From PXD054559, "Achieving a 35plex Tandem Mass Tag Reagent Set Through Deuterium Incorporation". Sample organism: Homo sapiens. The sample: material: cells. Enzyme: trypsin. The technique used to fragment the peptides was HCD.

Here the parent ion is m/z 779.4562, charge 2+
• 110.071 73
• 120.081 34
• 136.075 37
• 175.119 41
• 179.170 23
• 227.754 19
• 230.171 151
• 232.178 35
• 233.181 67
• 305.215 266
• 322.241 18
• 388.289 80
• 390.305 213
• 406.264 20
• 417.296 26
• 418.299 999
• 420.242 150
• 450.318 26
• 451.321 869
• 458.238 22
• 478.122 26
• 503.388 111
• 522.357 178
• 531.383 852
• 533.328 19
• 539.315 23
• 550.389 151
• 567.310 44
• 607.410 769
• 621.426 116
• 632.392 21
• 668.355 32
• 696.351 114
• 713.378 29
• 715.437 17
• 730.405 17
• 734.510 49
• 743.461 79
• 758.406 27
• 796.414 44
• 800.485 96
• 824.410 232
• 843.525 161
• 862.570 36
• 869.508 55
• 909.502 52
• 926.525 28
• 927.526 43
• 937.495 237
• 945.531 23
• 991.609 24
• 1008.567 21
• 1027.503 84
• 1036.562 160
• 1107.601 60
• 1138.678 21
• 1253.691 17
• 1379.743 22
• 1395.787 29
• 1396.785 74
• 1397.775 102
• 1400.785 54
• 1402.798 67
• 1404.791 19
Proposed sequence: (+304.21)-DFEQLVAK(+304.21) (confidence 90%)
Calculated mass: 1556.9059 Da
Precursor mass error: -5.2 ppm
Bonds covered: 7 of 7
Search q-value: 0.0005
Source protein: TBC1 domain family member 8B (TBC1D8B, Q0IIM8)
Protein positions: 376-383
Neutral mass: 1556.898 Da
Stretches of unproven order: none
Assigned peaks:
• 110.071 73 = none
• 120.081 34 = F immonium
• 136.075 37 = none
• 175.119 41 = none
• 179.170 23 = none
• 227.754 19 = none
• 230.171 151 = none
• 232.178 35 = none
• 233.181 67 = none
• 305.215 266 = intact tag
• 322.241 18 = none
• 388.289 80 = none
• 390.305 213 = none
• 406.264 20 = none
• 417.296 26 = none
• 418.299 999 = none
• 420.242 150 = b_1
• 450.318 26 = none
• 451.321 869 = y_1
• 458.238 22 = none
• 478.122 26 = none
• 503.388 111 = none
• 522.357 178 = y_2
• 531.383 852 = none
• 533.328 19 = none
• 539.315 23 = a_2
• 550.389 151 = none
• 567.310 44 = b_2
• 607.410 769 = none
• 621.426 116 = y_3
• 632.392 21 = none
• 668.355 32 = a_3
• 696.351 114 = b_3
• 713.378 29 = none
• 715.437 17 = none
• 730.405 17 = none
• 734.510 49 = y_4
• 743.461 79 = none
• 758.406 27 = none
• 796.414 44 = a_4
• 800.485 96 = none
• 824.410 232 = b_4
• 843.525 161 = none
• 862.570 36 = y_5
• 869.508 55 = none
• 909.502 52 = a_5
• 926.525 28 = none
• 927.526 43 = none
• 937.495 237 = b_5
• 945.531 23 = none
• 991.609 24 = y_6
• 1008.567 21 = a_6
• 1027.503 84 = none
• 1036.562 160 = b_6
• 1107.601 60 = b_7
• 1138.678 21 = y_7
• 1253.691 17 = none
• 1379.743 22 = none
• 1395.787 29 = none
• 1396.785 74 = none
• 1397.775 102 = none
• 1400.785 54 = none
• 1402.798 67 = none
• 1404.791 19 = none